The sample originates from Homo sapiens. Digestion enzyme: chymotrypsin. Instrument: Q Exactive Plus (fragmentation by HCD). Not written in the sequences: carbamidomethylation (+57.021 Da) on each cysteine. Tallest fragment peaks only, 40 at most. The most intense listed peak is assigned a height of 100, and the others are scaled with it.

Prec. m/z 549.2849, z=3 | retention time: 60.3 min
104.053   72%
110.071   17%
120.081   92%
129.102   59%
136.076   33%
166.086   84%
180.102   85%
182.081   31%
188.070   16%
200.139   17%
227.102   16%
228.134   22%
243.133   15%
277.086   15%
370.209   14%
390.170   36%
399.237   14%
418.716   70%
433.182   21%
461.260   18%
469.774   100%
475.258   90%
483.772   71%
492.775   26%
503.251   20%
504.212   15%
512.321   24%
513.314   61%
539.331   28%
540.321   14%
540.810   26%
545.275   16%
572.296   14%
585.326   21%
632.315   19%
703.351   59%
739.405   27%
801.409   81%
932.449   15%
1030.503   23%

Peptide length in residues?
Residue count: 15.

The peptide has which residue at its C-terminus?
That is tyrosine (Y).

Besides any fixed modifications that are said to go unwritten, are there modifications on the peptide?
Yes. To be listed: oxidation on M2.

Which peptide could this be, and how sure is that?
1. IM[Oxidation]ELINNVAKAHGGY - 0.98

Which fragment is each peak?
M immonium = 104.053, H immonium = 110.071, Y immonium = 136.076, y1 = 182.081, b3 = 390.170, y4 = 433.182, a4 = 475.258, b4 = 503.251, y5 = 504.212, y11^2 = 572.296, y6 = 632.315, y7 = 703.351, y10 = 1030.503

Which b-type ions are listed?
b3 and b4.

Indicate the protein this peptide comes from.
ATP synthase F(1) complex subunit beta, mitochondrial (ATP5F1B, P06576), residues 216 to 230.